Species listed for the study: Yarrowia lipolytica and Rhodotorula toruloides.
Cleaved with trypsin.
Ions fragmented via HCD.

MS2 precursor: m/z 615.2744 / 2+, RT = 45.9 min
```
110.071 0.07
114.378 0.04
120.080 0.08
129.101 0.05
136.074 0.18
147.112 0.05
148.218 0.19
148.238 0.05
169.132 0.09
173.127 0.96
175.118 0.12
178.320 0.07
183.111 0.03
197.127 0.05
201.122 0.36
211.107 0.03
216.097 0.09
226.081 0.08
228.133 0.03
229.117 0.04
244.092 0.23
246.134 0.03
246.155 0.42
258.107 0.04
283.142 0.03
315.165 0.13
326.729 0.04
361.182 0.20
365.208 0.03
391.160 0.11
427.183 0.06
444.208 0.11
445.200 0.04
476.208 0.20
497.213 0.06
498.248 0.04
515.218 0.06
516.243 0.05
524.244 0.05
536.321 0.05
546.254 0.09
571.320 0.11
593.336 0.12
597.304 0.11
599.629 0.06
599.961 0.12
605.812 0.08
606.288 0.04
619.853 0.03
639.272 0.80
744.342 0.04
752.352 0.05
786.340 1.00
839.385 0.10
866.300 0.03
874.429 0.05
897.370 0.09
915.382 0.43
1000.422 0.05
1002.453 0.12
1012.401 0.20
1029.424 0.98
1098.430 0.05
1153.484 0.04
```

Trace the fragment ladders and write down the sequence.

Since the precursor at m/z 615.2744 has charge 2+, its neutral mass is 1228.534 Da.

y fragments, read from the C-terminus, starting with one water and one proton (19.018):
y1 175.118: +156.100 = R
y2 246.155: +71.037 = A
y3 361.182: +115.027 = D
y4 476.208: +115.026 = D
y5 639.272: +163.064 = Y
y6 786.340: +147.068 = F
y7 915.382: +129.042 = E
y8 1029.424: +114.042 = N
What remains between the final y ion and the whole peptide (MH+)? 200.12 = a gap that could be L/I + S, or T + V

Beginning at a proton (1.007), read the b ions from the N-terminus:
b2 201.122: +200.115 = a gap that could be L/I + S, or T + V
b3 315.165: +114.043 = N
b4 444.208: +129.043 = E

What the steps support is {200.115}NEFYDDAR; they leave the rest open.

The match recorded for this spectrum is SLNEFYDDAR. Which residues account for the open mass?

- SL: calculated 200.116, observed 200.115
Calculated mass 1228.536 Da; observed 1228.534 Da.

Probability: 0.99
Fragment annotation:
175.118  y1 +R
246.155  y2 +A
361.182  y3 +D
476.208  y4 +D
639.272  y5 +Y
786.340  y6 +F
915.382  y7 +E
1029.424  y8 +N
515.218  y8++
201.122  b2 +SL
315.165  b3 +N
444.208  b4 +E
897.370  y7-H2O
1012.401  y8-NH3
183.111  b2-H2O
427.183  b4-NH3
173.127  a2
216.097  internal-NE-CO
226.081  internal-NE-H2O
228.133  internal-LN
244.092  internal-NE
391.160  internal-NEF
120.080  immonium F
136.074  immonium Y
Likely co-fragmented peptide: EVYSDLYGER/2 at m/z 615.78, with b2 229.117, y4 524.244, y6 752.352, y7 839.385, y8 1002.453